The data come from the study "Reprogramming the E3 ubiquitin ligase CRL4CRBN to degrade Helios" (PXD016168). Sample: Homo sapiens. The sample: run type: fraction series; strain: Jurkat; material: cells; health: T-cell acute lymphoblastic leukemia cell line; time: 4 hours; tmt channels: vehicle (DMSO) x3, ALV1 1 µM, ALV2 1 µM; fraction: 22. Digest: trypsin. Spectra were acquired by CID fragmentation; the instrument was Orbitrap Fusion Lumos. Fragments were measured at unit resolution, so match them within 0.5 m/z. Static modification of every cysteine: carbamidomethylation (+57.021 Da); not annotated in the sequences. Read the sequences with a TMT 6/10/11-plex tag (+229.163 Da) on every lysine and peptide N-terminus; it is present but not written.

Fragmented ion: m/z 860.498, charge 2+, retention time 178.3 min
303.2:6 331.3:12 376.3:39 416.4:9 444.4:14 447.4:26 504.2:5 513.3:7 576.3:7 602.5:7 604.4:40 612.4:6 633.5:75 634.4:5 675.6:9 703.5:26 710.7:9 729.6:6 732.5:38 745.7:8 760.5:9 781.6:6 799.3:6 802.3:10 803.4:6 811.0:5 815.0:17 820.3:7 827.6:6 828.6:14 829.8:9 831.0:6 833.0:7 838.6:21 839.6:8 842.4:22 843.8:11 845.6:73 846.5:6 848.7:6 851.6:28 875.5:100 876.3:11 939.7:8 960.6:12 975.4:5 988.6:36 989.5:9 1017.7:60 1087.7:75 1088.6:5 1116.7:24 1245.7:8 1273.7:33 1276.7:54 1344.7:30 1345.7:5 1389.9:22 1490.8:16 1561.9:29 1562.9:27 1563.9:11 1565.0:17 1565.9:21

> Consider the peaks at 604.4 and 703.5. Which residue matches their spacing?
The interval measures 99.1 and matches valine (V), residue mass 99.1.

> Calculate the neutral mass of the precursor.
1718.981 Da, i.e. (m/z − 1.00728) × 2.

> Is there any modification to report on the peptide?
No, none to report.

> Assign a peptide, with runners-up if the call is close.
TICVGDIVWAK (confidence 0.99)

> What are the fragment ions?
303.2,a_1
331.3,b_1
376.3,y_1
416.4,a_2
444.4,b_2
447.4,y_2
576.3,a_3
604.4,b_3
633.5,y_3
634.4,y_3 M+1
675.6,a_4
703.5,b_4
732.5,y_4
760.5,b_5
827.6,y_5-H2O
828.6,y_5-NH3
845.6,y_5
846.5,y_5 M+1
851.6,precursor-H2O^2
875.5,b_6
876.3,b_6 M+1
960.6,y_6
988.6,b_7
989.5,b_7 M+1
1017.7,y_7
1087.7,b_8
1088.6,b_8 M+1
1116.7,y_8
1273.7,b_9
1276.7,y_9
1344.7,b_10
1345.7,b_10 M+1
1389.9,y_10

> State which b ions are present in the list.
b1, b2, b3, b4, b5, b6, b7, b8, b9 and b10.

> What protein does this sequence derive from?
PWWP domain-containing protein 2A (PWWP2A, Q96N64), residues 652 to 662.

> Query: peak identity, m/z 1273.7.
The ion observed at m/z 1273.7 is b_9. It represents the first 9 residues (TICVGDIVW), charge 1+.